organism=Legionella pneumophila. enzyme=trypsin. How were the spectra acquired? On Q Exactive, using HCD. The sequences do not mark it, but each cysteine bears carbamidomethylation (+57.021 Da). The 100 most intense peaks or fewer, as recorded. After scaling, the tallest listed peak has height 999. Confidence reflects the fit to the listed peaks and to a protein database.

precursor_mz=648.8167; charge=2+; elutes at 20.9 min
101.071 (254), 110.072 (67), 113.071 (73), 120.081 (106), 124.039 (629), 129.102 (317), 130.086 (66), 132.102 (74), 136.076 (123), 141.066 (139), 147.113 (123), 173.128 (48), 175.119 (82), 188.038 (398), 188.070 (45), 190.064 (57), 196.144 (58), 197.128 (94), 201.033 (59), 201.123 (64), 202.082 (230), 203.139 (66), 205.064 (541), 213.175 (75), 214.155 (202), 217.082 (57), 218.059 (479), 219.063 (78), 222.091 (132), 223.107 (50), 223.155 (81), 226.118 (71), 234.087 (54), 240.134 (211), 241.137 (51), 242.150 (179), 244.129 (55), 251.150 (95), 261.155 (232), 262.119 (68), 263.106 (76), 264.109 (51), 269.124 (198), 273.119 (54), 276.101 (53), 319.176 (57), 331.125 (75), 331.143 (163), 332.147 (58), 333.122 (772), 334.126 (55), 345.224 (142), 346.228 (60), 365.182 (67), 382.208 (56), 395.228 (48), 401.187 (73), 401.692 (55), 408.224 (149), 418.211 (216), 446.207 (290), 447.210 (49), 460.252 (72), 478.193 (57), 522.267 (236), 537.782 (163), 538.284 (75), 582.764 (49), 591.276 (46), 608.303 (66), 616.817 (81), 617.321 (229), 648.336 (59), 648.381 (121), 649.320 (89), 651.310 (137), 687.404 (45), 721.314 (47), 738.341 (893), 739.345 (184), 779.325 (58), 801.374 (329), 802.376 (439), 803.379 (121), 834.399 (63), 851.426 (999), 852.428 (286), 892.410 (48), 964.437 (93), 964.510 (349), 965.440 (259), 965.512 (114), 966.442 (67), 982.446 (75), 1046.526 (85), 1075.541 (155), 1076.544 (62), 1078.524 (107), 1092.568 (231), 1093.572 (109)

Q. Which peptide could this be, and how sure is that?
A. GM(ox)QIISENFNK, 0.99

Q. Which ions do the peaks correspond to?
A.
101.071 → Q immonium
120.081 → F immonium
129.102 → y1-H2O
130.086 → y1-NH3
141.066 → b2-CH4SO
147.113 → y1
205.064 → b2
244.129 → y2-NH3
261.155 → y2
269.124 → b3-CH4SO
331.125 → internal-SEN
333.122 → b3
334.126 → b3 isotope
382.208 → b4-CH4SO
408.224 → y3
418.211 → a4
446.207 → b4
447.210 → b4 isotope
478.193 → internal-SENF
522.267 → y4
537.782 → y9-H2O++
538.284 → y9-H2O++ isotope
616.817 → parent-CH4SO++
651.310 → y5
721.314 → y6-NH3
738.341 → y6
739.345 → y6 isotope
834.399 → y7-NH3
851.426 → y7
852.428 → y7 isotope
964.510 → y8
965.512 → y8 isotope
1075.541 → y9-NH3
1076.544 → y9-NH3 isotope
1092.568 → y9
1093.572 → y9 isotope

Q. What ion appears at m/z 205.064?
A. The peak at m/z 205.064 belongs to b2, i.e. the first 2 residues (GM), charge 1+.

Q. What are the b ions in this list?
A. b2, b3 and b4.

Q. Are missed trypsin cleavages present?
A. No.

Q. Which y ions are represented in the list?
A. y1, y2, y3, y4, y5, y6, y7, y8 and y9.